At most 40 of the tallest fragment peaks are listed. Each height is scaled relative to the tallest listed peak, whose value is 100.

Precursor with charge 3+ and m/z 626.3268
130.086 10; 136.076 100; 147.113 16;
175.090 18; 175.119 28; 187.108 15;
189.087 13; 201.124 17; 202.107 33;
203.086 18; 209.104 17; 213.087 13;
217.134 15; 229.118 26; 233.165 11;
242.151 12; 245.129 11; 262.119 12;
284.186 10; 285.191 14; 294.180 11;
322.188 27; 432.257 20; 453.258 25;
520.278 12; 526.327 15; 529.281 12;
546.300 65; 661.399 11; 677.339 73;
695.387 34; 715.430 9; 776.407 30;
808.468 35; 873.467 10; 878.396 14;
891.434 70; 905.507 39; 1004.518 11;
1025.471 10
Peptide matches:
  AMIQTGISAIDVMNSVAR (prob. 90%)
PTMs: none
Elemental formula: C78H137N23O26S2
Precursor mass error: +2.1 ppm
Intensity explained: 35%
Cleavages seen: 8 of 17
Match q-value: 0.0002
Stretches of unproven order: A1-M2, I3-A9, S15-A17
Interpreted peaks:
130.086 10 = ?; 136.076 100 = ?; 147.113 16 = ?;
175.090 18 = a2; 175.119 28 = y1; 187.108 15 = ?;
189.087 13 = ?; 201.124 17 = ?; 202.107 33 = ?;
203.086 18 = b2; 209.104 17 = ?; 213.087 13 = ?;
217.134 15 = ?; 229.118 26 = ?; 233.165 11 = ?;
242.151 12 = ?; 245.129 11 = ?; 262.119 12 = ?;
284.186 10 = ?; 285.191 14 = ?; 294.180 11 = ?;
322.188 27 = ?; 432.257 20 = y4; 453.258 25 = ?;
520.278 12 = ?; 526.327 15 = ?; 529.281 12 = ?;
546.300 65 = y5; 661.399 11 = ?; 677.339 73 = y6;
695.387 34 = ?; 715.430 9 = ?; 776.407 30 = y7;
808.468 35 = ?; 873.467 10 = ?; 878.396 14 = ?;
891.434 70 = y8; 905.507 39 = ?; 1004.518 11 = y9;
1025.471 10 = ?

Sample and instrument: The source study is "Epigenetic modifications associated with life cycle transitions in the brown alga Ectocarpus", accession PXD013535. The sample under study is from Ectocarpus siliculosus. enzyme=trypsin. Acquired on Q Exactive HF-X with HCD.